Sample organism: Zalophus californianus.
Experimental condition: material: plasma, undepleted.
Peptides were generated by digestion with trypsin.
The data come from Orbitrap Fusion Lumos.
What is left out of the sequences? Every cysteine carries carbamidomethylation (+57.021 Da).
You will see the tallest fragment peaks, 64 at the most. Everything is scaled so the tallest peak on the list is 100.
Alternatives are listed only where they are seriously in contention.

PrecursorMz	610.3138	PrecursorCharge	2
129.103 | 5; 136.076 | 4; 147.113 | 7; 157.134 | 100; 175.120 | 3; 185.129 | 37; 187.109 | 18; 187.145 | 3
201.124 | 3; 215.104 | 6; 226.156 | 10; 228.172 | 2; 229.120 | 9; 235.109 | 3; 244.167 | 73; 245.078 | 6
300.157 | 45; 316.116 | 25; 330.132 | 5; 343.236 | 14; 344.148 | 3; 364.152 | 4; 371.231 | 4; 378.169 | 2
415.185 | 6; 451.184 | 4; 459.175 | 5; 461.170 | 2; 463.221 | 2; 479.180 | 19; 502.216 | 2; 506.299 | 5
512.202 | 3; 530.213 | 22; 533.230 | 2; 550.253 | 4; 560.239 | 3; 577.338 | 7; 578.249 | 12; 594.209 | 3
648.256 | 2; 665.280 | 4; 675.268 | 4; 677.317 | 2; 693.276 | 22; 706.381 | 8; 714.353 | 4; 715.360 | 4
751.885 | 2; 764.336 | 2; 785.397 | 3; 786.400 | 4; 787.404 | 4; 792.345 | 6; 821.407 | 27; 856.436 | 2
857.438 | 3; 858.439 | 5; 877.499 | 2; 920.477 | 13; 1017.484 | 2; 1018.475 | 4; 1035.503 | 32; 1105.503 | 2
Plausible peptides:
  ALDVDEAYVPK, very strong
PTMs: none | Formula: C55H86N12O19 | Calculated monoisotopic mass: 1218.6132 Da | Matched intensity: 77% | Source protein: Albumin (ALB, A0A6J2DJK1) | Protein positions: 514-524 | Taxon: Zalophus californianus | Peptide ends: one end was not made by the enzyme
Annotated peaks: y1-H2O+ at 129.103; Imm-Y at 136.076; y1+ at 147.113; a2+ at 157.134; b2+ at 185.129; int. DV-CO at 187.109; int. LD-CO at 201.124; int. DV at 215.104; y2-H2O+ at 226.156; int. LD at 229.120; int. AY at 235.109; y2+ at 244.167; int. DE at 245.078; b3+ at 300.157; int. DEA at 316.116; int. DVD at 330.132; y3+ at 343.236; int. VDE at 344.148; int. EAY at 364.152; int. VDEA at 415.185; int. DVDE at 459.175; int. EAYV at 463.221; int. DEAY at 479.180; y4+ at 506.299; y5+ at 577.338; y6+ at 706.381; y7+ at 821.407; y8+ at 920.477; y9-NH3+ at 1018.475; y9+ at 1035.503